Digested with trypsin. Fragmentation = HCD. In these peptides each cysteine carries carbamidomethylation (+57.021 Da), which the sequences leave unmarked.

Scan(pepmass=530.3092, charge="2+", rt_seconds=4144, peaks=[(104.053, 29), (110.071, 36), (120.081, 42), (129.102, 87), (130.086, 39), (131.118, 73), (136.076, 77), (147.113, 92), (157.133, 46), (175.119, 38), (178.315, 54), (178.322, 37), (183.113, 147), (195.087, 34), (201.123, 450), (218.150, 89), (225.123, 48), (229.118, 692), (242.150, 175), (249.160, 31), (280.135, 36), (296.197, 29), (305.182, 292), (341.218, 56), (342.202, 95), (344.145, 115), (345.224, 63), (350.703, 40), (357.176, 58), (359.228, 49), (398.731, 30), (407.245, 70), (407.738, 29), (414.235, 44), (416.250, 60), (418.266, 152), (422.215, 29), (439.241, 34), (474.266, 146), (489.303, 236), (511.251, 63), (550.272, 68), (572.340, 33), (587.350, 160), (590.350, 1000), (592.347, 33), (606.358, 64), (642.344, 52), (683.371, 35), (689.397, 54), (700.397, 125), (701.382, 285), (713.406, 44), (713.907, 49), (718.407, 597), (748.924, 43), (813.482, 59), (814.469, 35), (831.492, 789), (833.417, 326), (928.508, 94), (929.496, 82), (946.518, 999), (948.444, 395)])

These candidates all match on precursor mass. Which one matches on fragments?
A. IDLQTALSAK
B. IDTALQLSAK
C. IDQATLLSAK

Option A.

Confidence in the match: 90%
What each peak is:
  590.35 y6
  946.52 y9
  831.49 y8
  229.12 b2
  718.41 y7
  201.12 a2
  305.18 y3
  701.38 y7-NH3
  489.30 y5
  242.15 int LQ
  418.27 y4
  700.40 y7-H2O
  342.20 b3
  928.51 y9-H2O
  147.11 y1
  218.15 y2
  129.10 y1-H2O
  929.50 y9-NH3
  407.25 y8-H2O++
  416.25 y8++
  813.48 y8-H2O
  357.18 int DLQ
  642.34 b6
  414.24 int LQTA
  350.70 y7-H2O++
  130.09 y1-NH3
  814.47 y8-NH3
  572.34 y6-H2O
  407.74 y8-NH3++